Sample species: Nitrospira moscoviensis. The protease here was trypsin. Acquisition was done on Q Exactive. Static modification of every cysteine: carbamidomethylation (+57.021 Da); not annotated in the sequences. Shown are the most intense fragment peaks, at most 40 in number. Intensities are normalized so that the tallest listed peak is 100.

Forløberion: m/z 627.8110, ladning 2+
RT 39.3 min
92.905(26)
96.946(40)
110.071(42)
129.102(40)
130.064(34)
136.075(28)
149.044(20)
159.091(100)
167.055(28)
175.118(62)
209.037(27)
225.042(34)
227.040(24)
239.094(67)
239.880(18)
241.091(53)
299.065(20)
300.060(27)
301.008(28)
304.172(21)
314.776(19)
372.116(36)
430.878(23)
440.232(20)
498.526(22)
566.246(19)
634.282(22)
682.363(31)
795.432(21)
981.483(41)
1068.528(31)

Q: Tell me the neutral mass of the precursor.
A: 1253.607 Da, found by subtracting 1.00728 from the m/z and multiplying the difference by 2.

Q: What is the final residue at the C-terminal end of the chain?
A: The residue is arginine (R).

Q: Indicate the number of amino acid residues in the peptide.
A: It contains 10 residues.

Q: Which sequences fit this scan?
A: WSDALEIQHR
Confidence: 99%
Competing matches: none found

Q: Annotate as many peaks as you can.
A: y1 +R at 175.12, y3 +QH at 440.23, y5 +EI at 682.36, y6 +L at 795.43, y8 +DA at 981.48, y9 +S at 1068.53, immonium H at 110.07, immonium W at 159.09

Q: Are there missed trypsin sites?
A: There are none.

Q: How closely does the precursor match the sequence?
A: Calculated m/z 627.8149 implies an error of -6.2 ppm.